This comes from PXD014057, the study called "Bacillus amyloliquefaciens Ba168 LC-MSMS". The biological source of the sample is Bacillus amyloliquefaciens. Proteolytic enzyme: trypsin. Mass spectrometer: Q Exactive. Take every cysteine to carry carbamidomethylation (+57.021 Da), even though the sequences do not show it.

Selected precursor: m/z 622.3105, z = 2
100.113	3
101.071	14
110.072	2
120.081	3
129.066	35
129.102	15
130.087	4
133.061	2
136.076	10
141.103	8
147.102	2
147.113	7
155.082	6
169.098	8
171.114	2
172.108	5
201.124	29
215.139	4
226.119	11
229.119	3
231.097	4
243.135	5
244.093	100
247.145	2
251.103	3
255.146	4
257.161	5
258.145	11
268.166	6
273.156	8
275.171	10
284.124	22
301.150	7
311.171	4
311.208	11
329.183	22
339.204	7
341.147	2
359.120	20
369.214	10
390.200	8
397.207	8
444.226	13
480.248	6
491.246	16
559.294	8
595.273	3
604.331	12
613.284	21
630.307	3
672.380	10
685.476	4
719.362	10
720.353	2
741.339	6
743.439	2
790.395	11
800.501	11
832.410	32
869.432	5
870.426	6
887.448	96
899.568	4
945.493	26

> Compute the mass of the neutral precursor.
The expression (m/z − 1.00728) × 2 evaluates to 1242.606 Da.

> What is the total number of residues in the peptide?
12 amino acid residues.

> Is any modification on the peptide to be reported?
Nope.

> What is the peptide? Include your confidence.
GADIPADITDQK (confident)

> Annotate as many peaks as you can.
a2 at 101.07, b2 at 129.07, y1-H2O at 129.10, y1-NH3 at 130.09, PA-CO internal at 141.10, y1 at 147.11, PA internal at 169.10, DI-CO internal at 201.12, IT internal at 215.14, DI internal at 229.12, b3 at 244.09, y2-H2O at 257.16, y2-NH3 at 258.15, y2 at 275.17, PAD internal at 284.12, y3 at 390.20, ADIP internal at 397.21, y8++ at 444.23, y4 at 491.25, y5 at 604.33, PADITD internal at 613.28, y6 at 719.36, y7 at 790.40, y8-H2O at 869.43, y8-NH3 at 870.43, y8 at 887.45

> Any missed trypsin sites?
Zero.

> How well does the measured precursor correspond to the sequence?
From the calculated m/z, 622.3119, an error of -2.2 ppm follows.

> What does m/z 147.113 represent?
The peak at m/z 147.113 comes from y1, that is, the last residue (K), charge 1+.